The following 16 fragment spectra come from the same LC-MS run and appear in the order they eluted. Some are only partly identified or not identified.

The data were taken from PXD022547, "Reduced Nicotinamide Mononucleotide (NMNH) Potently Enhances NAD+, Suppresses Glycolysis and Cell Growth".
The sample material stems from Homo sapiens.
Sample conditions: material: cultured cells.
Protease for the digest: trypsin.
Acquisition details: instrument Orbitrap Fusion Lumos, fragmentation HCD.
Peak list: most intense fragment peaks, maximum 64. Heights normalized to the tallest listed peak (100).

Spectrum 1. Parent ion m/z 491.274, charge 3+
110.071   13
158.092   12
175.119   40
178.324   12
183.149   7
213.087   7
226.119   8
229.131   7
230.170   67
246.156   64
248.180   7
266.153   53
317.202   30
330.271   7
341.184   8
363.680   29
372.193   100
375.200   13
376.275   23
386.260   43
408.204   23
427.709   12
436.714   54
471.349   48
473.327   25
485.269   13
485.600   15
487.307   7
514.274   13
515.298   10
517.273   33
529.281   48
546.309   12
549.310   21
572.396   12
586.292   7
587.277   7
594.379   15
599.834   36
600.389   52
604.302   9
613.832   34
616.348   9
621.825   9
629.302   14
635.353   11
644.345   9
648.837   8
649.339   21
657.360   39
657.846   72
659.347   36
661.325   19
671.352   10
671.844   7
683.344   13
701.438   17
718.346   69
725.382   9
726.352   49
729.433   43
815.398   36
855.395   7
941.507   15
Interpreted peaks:
y1+ 175.119
y2+ 246.156
y3+ 375.200
y4++ 266.153
y6++ 372.193
y7++ 436.714
b2+ 471.349
b3+ 600.389
b4+ 729.433
b6+ 941.507
b7++ 549.310
b8++ 613.832
y1-NH3+ 158.092
y2-NH3+ 229.131
y4-NH3+ 514.274
y5-NH3+ 629.302
y6-NH3+ 726.352
y6-NH3++ 363.680
y7-NH3+ 855.395
y7-H2O++ 427.709
y9-NH3++ 671.352
a3+ 572.396
a4+ 701.438
p-H2O+++ 485.269
p-NH3+++ 485.600
PD internal 213.087
K[TMT6plex]E internal 487.307
K[TMT6plex]EE internal 616.348
intact tag 230.170
Assignment: LK[TMT6plex]EEPDREAR (prob. 99%)
PTMs: a TMT 6/10/11-plex tag on K2; Bond coverage: 7 of 9; From protein: DNA (cytosine-5)-methyltransferase 1 (DNMT1, P26358); Order not fixed by the main ion series: L1-K2, P5-D6

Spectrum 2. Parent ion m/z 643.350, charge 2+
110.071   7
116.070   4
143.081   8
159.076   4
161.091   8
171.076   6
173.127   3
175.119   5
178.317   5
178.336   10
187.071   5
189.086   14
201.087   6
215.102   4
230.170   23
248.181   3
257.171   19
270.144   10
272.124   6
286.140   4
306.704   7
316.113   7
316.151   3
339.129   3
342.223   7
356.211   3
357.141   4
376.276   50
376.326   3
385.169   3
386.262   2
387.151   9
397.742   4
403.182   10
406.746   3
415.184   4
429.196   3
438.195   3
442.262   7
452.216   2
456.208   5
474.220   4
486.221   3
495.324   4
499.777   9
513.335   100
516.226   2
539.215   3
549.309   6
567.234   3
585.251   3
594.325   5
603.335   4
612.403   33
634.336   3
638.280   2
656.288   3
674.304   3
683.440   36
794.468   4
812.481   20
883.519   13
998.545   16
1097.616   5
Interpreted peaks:
y1+ 376.276
y2+ 513.335
y3+ 612.403
y4+ 683.440
y5+ 812.481
y5++ 406.746
y6+ 883.519
y6++ 442.262
y7+ 998.545
y7++ 499.777
y8+ 1097.616
y8++ 549.309
b2+ 189.086
b4+ 403.182
b5+ 474.220
b7+ 674.304
y2-H2O+ 495.324
y5-H2O+ 794.468
y5-H2O++ 397.742
b2-H2O+ 171.076
b3-H2O+ 270.144
b4-H2O+ 385.169
b5-H2O+ 456.208
b6-H2O+ 585.251
b7-H2O+ 656.288
a2+ 161.091
DA-CO internal 159.076
DA internal 187.071
AE internal 201.087
VD internal 215.102
AEA internal 272.124
VDA internal 286.140
DAE internal 316.113
TVD internal 316.151
DAEA internal 387.151
VDAE internal 415.184
imm. H 110.071
intact tag 230.170
Assignment: STVDAEAVHK[TMT6plex] (prob. 99%)
PTMs: a TMT 6/10/11-plex tag on K10; Bond coverage: 8 of 9; From protein: DNA mismatch repair protein Msh6 (MSH6, P52701); Order not fixed by the main ion series: S1-T2

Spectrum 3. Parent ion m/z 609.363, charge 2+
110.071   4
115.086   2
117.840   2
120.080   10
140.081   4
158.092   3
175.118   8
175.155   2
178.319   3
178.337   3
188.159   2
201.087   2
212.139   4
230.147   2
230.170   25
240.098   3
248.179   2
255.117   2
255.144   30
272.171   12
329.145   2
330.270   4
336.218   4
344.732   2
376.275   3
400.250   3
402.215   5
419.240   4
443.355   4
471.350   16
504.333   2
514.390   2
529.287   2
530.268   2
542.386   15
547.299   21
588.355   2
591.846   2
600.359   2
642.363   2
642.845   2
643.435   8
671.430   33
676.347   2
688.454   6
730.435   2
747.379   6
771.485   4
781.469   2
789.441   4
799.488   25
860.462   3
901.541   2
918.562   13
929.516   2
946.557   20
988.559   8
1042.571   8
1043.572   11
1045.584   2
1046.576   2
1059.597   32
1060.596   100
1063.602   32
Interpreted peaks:
y1+ 175.118
y2+ 272.171
y3+ 419.240
y4+ 547.299
y5+ 676.347
y6+ 747.379
y7+ 860.462
b2+ 471.350
b3+ 542.386
b4+ 671.430
b4++ 336.218
b5+ 799.488
b5++ 400.250
b6+ 946.557
y1-NH3+ 158.092
y2-NH3+ 255.144
y3-NH3+ 402.215
y4-H2O+ 529.287
y4-NH3+ 530.268
a1+ 330.270
a2+ 443.355
a3+ 514.390
a4+ 643.435
a6+ 918.562
p-H2O++ 600.359
AE internal 201.087
AEQ internal 329.145
imm. F 120.080
intact tag 230.170
Assignment: K[TMT6plex]LAEQFPR (prob. 75%); else [TMT6plex]-KLAEQFPR (prob. 20%)
From protein: Transcription factor BTF3 homolog 4 (BTF3L4, Q96K17)

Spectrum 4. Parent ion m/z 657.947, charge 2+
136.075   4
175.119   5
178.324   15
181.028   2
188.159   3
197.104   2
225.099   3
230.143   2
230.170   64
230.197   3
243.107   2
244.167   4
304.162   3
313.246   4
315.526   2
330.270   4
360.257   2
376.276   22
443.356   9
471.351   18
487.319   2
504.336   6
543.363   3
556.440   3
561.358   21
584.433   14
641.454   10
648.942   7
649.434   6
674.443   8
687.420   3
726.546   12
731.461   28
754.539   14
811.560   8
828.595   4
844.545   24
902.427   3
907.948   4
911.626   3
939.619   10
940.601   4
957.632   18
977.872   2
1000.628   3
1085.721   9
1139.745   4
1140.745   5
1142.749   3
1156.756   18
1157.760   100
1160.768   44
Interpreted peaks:
y1+ 376.276
y2+ 504.336
y3+ 561.358
y4+ 674.443
y5+ 731.461
y6+ 844.545
y7+ 957.632
b2+ 471.351
b3+ 584.433
b4+ 641.454
b5+ 754.539
b6+ 811.560
b7+ 939.619
y7-NH3+ 940.601
a1+ 330.270
a2+ 443.356
a3+ 556.440
a5+ 726.546
a7+ 911.626
p-H2O++ 648.942
p-NH3++ 649.434
intact tag 230.170
Assignment: K[TMT6plex]LLGLGQK[TMT6plex] (prob. 70%); else [TMT6plex]-KLLGLGQK[TMT6plex] (prob. 25%)
From protein: Nuclear autoantigenic sperm protein (NASP, P49321)

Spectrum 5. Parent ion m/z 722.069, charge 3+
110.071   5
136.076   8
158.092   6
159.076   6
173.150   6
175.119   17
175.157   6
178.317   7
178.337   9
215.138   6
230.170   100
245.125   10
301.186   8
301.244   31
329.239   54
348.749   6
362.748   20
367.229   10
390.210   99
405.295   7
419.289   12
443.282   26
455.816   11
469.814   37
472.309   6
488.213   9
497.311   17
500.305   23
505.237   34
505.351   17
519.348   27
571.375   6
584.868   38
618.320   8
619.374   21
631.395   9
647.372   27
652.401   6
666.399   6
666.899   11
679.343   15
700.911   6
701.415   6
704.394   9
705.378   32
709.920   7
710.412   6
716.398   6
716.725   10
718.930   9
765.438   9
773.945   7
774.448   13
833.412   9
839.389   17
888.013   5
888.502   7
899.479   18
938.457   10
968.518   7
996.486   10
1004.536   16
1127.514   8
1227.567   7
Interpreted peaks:
y1+ 175.119
y4+ 390.210
y5+ 505.237
y6+ 618.320
y8+ 833.412
y10+ 1127.514
b1+ 367.229
b2++ 362.748
b3++ 419.289
b4++ 469.814
b5++ 519.348
b6++ 584.868
b7++ 666.399
b8++ 709.920
b9++ 773.945
y1-NH3+ 158.092
y2-NH3+ 245.125
y5-NH3+ 488.213
b8-H2O++ 700.911
b9-NH3++ 765.438
p-NH3+++ 716.398
AS internal 159.076
LT internal 215.138
imm. H 110.071
imm. Y 136.076
intact tag 230.170
b8-H2O++ isotope 701.415
Assignment: [TMT6plex]-HK[TMT6plex]LTVMYSQIN[Deamidated]GASR (prob. 99%)
PTMs: a TMT 6/10/11-plex tag on the N-terminus, a TMT 6/10/11-plex tag on K2 and deamidation on N11; Bond coverage: 12 of 14; From protein: E3 ubiquitin/ISG15 ligase TRIM25 (TRIM25, Q14258); Order not fixed by the main ion series: G12-S14

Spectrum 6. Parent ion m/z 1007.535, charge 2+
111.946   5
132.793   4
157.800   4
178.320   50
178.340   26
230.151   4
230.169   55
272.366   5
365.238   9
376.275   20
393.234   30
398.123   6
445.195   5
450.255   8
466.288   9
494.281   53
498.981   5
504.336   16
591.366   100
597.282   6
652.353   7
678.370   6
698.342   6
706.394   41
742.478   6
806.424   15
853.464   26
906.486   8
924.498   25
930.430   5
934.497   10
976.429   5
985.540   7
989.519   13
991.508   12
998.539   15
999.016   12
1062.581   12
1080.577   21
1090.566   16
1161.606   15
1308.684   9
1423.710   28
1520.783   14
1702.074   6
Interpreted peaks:
y1+ 376.275
y3+ 504.336
y4+ 591.366
y5+ 706.394
y6+ 853.464
y7+ 924.498
y9+ 1080.577
y13+ 1520.783
b1+ 393.234
b2+ 494.281
b4+ 678.370
b5+ 806.424
b6+ 934.497
b7+ 991.508
b8+ 1090.566
b9+ 1161.606
b10+ 1308.684
b11+ 1423.710
y7-H2O+ 906.486
y9-H2O+ 1062.581
a1+ 365.238
a2+ 466.288
p-H2O++ 998.539
p-NH3++ 999.016
intact tag 230.169
Assignment: [TMT6plex]-YTPSQQGVAFN[Deamidated]SGAK[TMT6plex] (prob. 99%)
PTMs: a TMT 6/10/11-plex tag on the N-terminus, deamidation on N11 and a TMT 6/10/11-plex tag on K15; Bond coverage: 12 of 14; From protein: SNW domain-containing protein 1 (SNW1, Q13573); Order not fixed by the main ion series: P3-S4, G13-A14

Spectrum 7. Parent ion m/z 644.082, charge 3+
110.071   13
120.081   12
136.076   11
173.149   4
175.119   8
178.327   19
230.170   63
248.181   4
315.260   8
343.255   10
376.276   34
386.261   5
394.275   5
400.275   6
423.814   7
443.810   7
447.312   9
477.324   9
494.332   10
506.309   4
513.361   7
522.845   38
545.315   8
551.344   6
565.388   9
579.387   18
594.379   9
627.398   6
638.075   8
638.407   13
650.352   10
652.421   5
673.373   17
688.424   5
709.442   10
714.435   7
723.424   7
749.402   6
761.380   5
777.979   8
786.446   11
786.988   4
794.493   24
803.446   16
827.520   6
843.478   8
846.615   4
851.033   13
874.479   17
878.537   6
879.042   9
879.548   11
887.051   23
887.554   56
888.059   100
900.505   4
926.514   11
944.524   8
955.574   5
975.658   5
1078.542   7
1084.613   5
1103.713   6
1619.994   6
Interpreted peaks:
y1+ 376.276
y3+ 846.615
y3++ 423.814
b4+ 714.435
b5+ 843.478
b7+ 1084.613
b9++ 777.979
p-H2O+++ 638.075
p-NH3+++ 638.407
intact tag 230.170
Assignment: QK[TMT6plex]EVEQLIK[TMT6plex]K[TMT6plex] (prob. 30%)

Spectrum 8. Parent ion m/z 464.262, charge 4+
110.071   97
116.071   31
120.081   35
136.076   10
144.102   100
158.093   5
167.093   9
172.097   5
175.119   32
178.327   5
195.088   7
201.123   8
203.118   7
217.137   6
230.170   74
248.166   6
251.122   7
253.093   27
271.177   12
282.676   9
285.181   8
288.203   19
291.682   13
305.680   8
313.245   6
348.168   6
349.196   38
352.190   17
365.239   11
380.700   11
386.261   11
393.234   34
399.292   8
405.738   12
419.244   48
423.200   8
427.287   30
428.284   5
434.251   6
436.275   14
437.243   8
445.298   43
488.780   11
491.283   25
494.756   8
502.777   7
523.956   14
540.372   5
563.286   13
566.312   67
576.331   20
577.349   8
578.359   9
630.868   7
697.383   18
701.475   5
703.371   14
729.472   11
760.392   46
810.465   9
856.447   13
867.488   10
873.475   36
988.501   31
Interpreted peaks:
y1+ 175.119
y2+ 288.203
y3+ 419.244
y4+ 566.312
y5+ 703.371
y5++ 352.190
y6+ 760.392
y6++ 380.700
y7+ 873.475
y7++ 437.243
y8+ 988.501
y8++ 494.756
y9++ 563.286
b4+ 729.472
b4++ 365.239
b6++ 491.283
b8++ 576.331
y1-NH3+ 158.093
y2-NH3+ 271.177
y7-NH3+ 856.447
a4+ 701.475
GH-CO internal 167.093
GH internal 195.088
IS internal 201.123
HD internal 253.093
HDLG internal 423.200
imm. H 110.071
imm. F 120.081
intact tag 230.170
Assignment: [TMT6plex]-VISK[Lactyl]HDLGHFMLR (prob. 70%)

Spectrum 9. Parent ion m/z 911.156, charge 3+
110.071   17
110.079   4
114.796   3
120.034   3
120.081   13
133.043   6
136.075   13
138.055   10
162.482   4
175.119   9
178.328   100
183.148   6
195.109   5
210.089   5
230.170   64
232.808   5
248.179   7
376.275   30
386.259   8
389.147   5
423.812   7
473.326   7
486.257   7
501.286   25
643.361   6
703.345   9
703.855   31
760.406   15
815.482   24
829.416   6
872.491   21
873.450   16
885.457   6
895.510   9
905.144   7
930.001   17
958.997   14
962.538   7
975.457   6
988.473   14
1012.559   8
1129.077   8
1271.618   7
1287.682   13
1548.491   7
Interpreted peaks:
y1+ 376.275
y5+ 815.482
y6+ 962.538
y11++ 872.491
y12++ 930.001
b2+ 386.259
b3+ 501.286
b7+ 873.450
b8+ 988.473
b13++ 885.457
b14++ 958.997
b17++ 1129.077
p-H2O+++ 905.144
imm. F 120.081
imm. Y 136.075
intact tag 230.170
Assignment: [TMT6plex]-GVDLSGN[Deamidated]DFK[TMT6plex]GGYFPENVK[TMT6plex] (prob. 90%)
PTMs: a TMT 6/10/11-plex tag on the N-terminus, deamidation on N7, a TMT 6/10/11-plex tag on K10 and a TMT 6/10/11-plex tag on K19; Bond coverage: 8 of 18; From protein: Protein flightless-1 homolog (FLII, Q13045); Order not fixed by the main ion series: G1-V2, L4-N7, F9-Y13, P15-N17

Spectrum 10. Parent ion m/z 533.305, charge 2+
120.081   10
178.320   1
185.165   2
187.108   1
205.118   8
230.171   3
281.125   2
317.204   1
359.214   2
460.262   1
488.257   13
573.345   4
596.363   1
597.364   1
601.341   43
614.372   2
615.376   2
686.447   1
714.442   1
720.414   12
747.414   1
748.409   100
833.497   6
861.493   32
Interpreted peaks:
y2+ 205.118
b1+ 359.214
b2+ 488.257
b3+ 601.341
b4+ 748.409
b5+ 861.493
y2-H2O+ 187.108
a2+ 460.262
a3+ 573.345
a4+ 720.414
a5+ 833.497
imm. F 120.081
intact tag 230.171
Assignment: [TMT6plex]-EELFIVS (prob. 95%)
PTMs: a TMT 6/10/11-plex tag on the N-terminus; Bond coverage: 5 of 6; From protein: Aldo-keto reductase family 1 member B1 (AKR1B1, P15121); Order not fixed by the main ion series: V6-S7

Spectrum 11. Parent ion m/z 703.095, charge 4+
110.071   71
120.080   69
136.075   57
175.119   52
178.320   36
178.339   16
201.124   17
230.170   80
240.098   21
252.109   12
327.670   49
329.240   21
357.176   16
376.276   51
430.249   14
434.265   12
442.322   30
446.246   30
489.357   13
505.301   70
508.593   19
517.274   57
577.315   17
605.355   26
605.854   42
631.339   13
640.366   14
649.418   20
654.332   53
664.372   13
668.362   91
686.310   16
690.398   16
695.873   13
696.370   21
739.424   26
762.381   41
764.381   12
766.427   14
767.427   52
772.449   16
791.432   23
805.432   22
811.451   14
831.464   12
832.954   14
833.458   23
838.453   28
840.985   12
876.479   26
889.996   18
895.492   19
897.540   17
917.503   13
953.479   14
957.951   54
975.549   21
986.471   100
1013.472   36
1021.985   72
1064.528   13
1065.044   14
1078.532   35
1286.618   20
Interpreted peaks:
y1+ 175.119
y4+ 517.274
y5+ 654.332
y5++ 327.670
y7+ 838.453
y8+ 953.479
y13++ 762.381
y13+++ 508.593
y16++ 957.951
b2+ 434.265
b3+ 505.301
b4+ 668.362
b5+ 767.427
b6+ 895.492
b9+ 1286.618
b15++ 986.471
b16++ 1021.985
b17++ 1078.532
b16-NH3++ 1013.472
a4+ 640.366
HN internal 252.109
imm. H 110.071
imm. F 120.080
imm. Y 136.075
intact tag 230.170
Assignment: [TMT6plex]-GFAYVQFEDVRDAEDALHNLDR (prob. 90%)
PTMs: a TMT 6/10/11-plex tag on the N-terminus; Bond coverage: 12 of 21; Order not fixed by the main ion series: G1-F2, F7-D9, V10-E14, N19-D21

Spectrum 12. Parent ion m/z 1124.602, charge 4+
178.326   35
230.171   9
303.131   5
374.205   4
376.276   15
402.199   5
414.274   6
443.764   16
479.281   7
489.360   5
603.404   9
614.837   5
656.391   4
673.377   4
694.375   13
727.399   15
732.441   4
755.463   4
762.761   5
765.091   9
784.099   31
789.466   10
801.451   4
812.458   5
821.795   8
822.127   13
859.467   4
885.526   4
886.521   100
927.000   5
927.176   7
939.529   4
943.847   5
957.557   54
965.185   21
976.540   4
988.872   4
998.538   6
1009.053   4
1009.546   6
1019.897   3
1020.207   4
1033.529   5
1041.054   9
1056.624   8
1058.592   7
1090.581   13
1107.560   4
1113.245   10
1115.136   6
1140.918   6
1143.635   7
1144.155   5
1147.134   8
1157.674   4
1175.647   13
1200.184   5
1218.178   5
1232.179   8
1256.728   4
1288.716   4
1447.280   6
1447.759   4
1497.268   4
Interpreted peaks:
y1+ 376.276
y2+ 489.360
y3+ 603.404
y4+ 732.441
y5+ 789.466
y6+ 886.521
y6++ 443.764
y7+ 957.557
y7++ 479.281
y8+ 1056.624
y9+ 1157.674
b4+ 656.391
b5+ 755.463
b7+ 1033.529
b10++ 801.451
b12++ 927.000
b13++ 976.540
b14++ 1041.054
b14+++ 694.375
b15++ 1090.581
b15+++ 727.399
b16++ 1147.134
b16+++ 765.091
b17++ 1175.647
b17+++ 784.099
b18++ 1232.179
b18+++ 821.795
b19++ 1288.716
b22++ 1447.280
b22+++ 965.185
b26+++ 1113.245
intact tag 230.171
b18+++ isotope 822.127
Assignment: [TMT6plex]-GQQLVM[Oxidation]MPNK[TMT6plex]HNVEVLGILSDDVETDTVAPGENLK[TMT6plex] isolated at M+1 (prob. 65%); else [TMT6plex]-GQQLVMM[Oxidation]PNK[TMT6plex]HNVEVLGILSDDVETDTVAPGENLK[TMT6plex] isolated at M+1 (prob. 35%)
From protein: Eukaryotic peptide chain release factor GTP-binding subunit ERF3A (GSPT1, P15170)

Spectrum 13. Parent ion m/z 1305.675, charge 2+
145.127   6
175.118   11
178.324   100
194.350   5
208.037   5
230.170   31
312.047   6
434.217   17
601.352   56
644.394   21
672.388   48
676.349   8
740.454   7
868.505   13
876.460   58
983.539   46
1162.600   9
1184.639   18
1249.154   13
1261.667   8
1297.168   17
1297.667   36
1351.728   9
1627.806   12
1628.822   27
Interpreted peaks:
y1+ 175.118
y3+ 434.217
y5+ 676.349
y7+ 876.460
y14+ 1627.806
b3+ 601.352
b4+ 672.388
b6+ 868.505
b7+ 983.539
a4+ 644.394
p-NH3++ 1297.168
intact tag 230.170
p-NH3++ isotope 1297.667
Assignment: NEK[TMT6plex]APVDFGYVGIDSILEQMR (prob. 90%)
PTMs: a TMT 6/10/11-plex tag on K3; Bond coverage: 8 of 20; From protein: Septin-9 (SEPTIN9, Q9UHD8); Order not fixed by the main ion series: N1-K3, P5-V6, F8-D14, S15-I16, L17-E18, Q19-M20

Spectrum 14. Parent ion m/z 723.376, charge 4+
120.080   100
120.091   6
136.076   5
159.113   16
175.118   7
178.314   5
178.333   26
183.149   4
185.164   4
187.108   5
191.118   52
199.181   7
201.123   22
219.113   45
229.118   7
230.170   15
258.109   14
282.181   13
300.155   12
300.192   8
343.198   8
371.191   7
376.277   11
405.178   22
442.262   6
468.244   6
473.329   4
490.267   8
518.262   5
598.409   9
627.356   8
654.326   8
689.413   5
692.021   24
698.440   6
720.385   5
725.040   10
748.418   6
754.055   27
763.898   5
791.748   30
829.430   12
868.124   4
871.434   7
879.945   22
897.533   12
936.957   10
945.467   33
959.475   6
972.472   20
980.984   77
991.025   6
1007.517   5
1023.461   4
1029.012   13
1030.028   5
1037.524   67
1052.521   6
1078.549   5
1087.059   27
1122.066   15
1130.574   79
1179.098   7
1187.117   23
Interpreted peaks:
y1+ 175.118
y7++ 627.356
y9++ 720.385
y10++ 763.898
y11++ 829.430
y12++ 879.945
y13++ 945.467
y14++ 980.984
y14+++ 654.326
y15++ 1037.524
y15+++ 692.021
y16++ 1087.059
y16+++ 725.040
y17++ 1130.574
y17+++ 754.055
y18++ 1187.117
y18+++ 791.748
b2+ 219.113
b4+ 405.178
b5+ 518.262
y12-NH3++ 871.434
y13-NH3++ 936.957
y14-NH3++ 972.472
y15-NH3++ 1029.012
y16-NH3++ 1078.549
y17-NH3++ 1122.066
a2+ 191.118
a5+ 490.267
SV-CO internal 159.113
SV internal 187.108
IS internal 201.123
DI internal 229.118
AAD internal 258.109
ISV-H2O internal 282.181
ADI internal 300.155
ISV internal 300.192
AADI internal 371.191
imm. F 120.080
imm. Y 136.076
intact tag 230.170
Assignment: FAADIISVLAMTMSGEREC[Carbamidomethyl]LK[TMT6plex]YR (prob. 99%)
PTMs: carbamidomethylation on C19 and a TMT 6/10/11-plex tag on K21; Bond coverage: 14 of 22; From protein: 26S proteasome non-ATPase regulatory subunit 2 (PSMD2, Q13200); Order not fixed by the main ion series: F1-A2, A3-D4, G15-E16, R17-Y22

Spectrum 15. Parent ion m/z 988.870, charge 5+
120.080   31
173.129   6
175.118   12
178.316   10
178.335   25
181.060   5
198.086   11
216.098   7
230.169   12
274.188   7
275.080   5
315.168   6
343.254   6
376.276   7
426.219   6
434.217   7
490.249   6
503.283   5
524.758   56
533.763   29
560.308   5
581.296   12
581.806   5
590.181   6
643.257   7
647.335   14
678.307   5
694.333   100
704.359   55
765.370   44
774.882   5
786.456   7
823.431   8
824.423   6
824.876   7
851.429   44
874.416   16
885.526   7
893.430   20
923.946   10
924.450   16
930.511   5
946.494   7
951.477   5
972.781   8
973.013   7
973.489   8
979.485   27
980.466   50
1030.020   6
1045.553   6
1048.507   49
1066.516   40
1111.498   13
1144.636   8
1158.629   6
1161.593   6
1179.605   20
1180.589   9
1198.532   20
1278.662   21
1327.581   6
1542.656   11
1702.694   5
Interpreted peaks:
y1+ 175.118
y2+ 274.188
y3+ 434.217
y5+ 694.333
y6+ 765.370
y7+ 893.430
y8+ 980.466
y9+ 1111.498
y10+ 1198.532
y11+ 1327.581
y14+ 1542.656
y15+ 1702.694
b1+ 343.254
b2+ 503.283
b3+ 560.308
b4+ 647.335
b5+ 704.359
b6+ 851.429
b7+ 979.485
b8+ 1066.516
b9+ 1179.605
b10+ 1278.662
b8-H2O+ 1048.507
b9-H2O+ 1161.593
a6+ 823.431
QS-H2O internal 198.086
QS internal 216.098
C[Carbamidomethyl]GG internal 275.080
imm. F 120.080
intact tag 230.169
Assignment: [TMT6plex]-LC[Carbamidomethyl]GSGFQSIVN[Deamidated]GC[Carbamidomethyl]QEIC[Carbamidomethyl]VK[TMT6plex]EAEVVLC[Carbamidomethyl]GGTESMSQAPYC[Carbamidomethyl]VR isolated at M+1 (prob. 80%); else [TMT6plex]-LC[Carbamidomethyl]GSGFQSIVNGC[Carbamidomethyl]Q[Deamidated]EIC[Carbamidomethyl]VK[TMT6plex]EAEVVLC[Carbamidomethyl]GGTESMSQAPYC[Carbamidomethyl]VR isolated at M+1 (prob. 5%)
From protein: 3-ketoacyl-CoA thiolase, mitochondrial (ACAA2, P42765)

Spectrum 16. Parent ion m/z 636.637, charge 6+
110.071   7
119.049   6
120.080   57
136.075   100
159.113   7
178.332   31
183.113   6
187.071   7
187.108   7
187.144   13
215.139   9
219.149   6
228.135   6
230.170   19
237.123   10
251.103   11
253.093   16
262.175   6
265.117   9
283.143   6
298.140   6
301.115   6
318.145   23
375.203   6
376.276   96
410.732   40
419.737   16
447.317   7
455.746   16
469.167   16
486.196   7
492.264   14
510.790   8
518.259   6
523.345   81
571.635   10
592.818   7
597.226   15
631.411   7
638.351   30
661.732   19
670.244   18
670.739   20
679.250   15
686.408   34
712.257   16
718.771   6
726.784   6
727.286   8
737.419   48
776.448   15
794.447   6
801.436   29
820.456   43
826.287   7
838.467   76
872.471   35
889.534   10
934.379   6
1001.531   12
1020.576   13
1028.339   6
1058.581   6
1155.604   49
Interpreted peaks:
y1+ 376.276
y2+ 523.345
y2++ 262.175
y3+ 686.408
y4+ 801.436
y5+ 872.471
y7+ 1058.581
b2+ 253.093
b4+ 469.167
b5+ 597.226
b6+ 712.257
b7+ 826.287
b12++ 679.250
b12-H2O++ 670.244
b12-NH3++ 670.739
b13-H2O++ 726.784
b13-NH3++ 727.286
SV-CO internal 159.113
GE internal 187.071
SV internal 187.108
TI-CO internal 187.144
TI internal 215.139
VQ internal 228.135
GEN internal 301.115
FVQ internal 375.203
imm. H 110.071
imm. F 120.080
imm. Y 136.075
intact tag 230.170
Assignment: HDSEQDNSDNNTIFVQGLGENVTIESVADYFK[TMT6plex] (prob. 90%)
PTMs: a TMT 6/10/11-plex tag on K32; Bond coverage: 12 of 31; From protein: RNA-binding protein FUS (FUS, P35637); Order not fixed by the main ion series: H1-D2, S3-E4, S8-T12, I13-E25, S26-V27